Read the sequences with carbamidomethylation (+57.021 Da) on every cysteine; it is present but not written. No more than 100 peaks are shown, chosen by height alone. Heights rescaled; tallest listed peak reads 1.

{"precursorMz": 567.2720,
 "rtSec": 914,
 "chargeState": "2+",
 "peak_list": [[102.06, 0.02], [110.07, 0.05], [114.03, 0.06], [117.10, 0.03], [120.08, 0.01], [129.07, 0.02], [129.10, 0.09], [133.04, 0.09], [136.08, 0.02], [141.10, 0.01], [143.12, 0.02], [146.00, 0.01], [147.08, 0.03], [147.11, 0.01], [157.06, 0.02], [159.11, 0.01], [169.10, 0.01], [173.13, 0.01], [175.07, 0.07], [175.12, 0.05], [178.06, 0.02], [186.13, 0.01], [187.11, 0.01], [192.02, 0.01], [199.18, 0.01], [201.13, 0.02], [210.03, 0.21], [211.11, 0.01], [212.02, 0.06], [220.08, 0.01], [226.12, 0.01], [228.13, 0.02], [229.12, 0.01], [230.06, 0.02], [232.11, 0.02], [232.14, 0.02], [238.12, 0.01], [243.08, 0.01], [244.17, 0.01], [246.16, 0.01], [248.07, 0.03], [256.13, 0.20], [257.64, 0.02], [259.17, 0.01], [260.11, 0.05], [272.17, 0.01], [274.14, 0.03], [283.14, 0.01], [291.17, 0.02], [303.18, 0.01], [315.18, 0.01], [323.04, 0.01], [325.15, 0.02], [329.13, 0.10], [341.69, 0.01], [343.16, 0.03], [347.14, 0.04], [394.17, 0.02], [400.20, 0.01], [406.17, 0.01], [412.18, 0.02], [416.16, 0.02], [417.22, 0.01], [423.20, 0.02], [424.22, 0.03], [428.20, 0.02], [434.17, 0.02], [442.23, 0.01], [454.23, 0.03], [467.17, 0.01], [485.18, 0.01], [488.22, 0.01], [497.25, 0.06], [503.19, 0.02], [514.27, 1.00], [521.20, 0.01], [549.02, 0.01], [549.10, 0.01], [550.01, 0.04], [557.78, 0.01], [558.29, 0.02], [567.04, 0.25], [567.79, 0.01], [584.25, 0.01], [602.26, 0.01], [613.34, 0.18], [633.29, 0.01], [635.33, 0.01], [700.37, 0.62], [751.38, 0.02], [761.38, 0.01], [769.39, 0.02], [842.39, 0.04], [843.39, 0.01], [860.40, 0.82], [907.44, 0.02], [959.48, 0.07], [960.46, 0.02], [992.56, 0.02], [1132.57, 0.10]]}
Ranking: {"SSVCSVPNAGR": "99%"}
Modifications: only the fixed ones | Formula: C44H76N16O17S | Monoisotopic mass: 1132.5295 Da | Intensity explained: 68% | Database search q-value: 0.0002 | Protein's organism: Acanthamoeba castellanii | Measured neutral mass: 1132.529 Da | Stretches of unproven order: none
Labelled peaks: 129.07 AG internal, 147.08 a2, 157.06 b2-H2O, 159.11 SV-CO internal, 169.10 SV-H2O internal, 175.07 b2, 175.12 y1, 187.11 SV internal, 220.08 CS-CO internal, 230.06 CS-H2O internal, 232.11 VC-CO internal, 232.14 y2, 248.07 CS internal, 256.13 b3-H2O, 257.64 y5++, 260.11 VC internal, 274.14 b3, 283.14 PNA internal, 303.18 y3, 329.13 SVC-H2O internal, 341.69 y7-H2O++, 347.14 SVC internal, 400.20 y4-NH3, 406.17 a4, 416.16 b4-H2O, 417.22 y4, 434.17 b4, 497.25 y5-NH3, 503.19 b5-H2O, 514.27 y5, 521.20 b5, 602.26 b6-H2O, 613.34 y6, 700.37 y7, 860.40 y8, 959.48 y9

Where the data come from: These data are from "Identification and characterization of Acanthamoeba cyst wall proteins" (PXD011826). Sample origin: Acanthamoeba castellanii str. Neff. Sample conditions: strain: Neff; material: purified mature cyst walls. Protein digestion was performed with trypsin.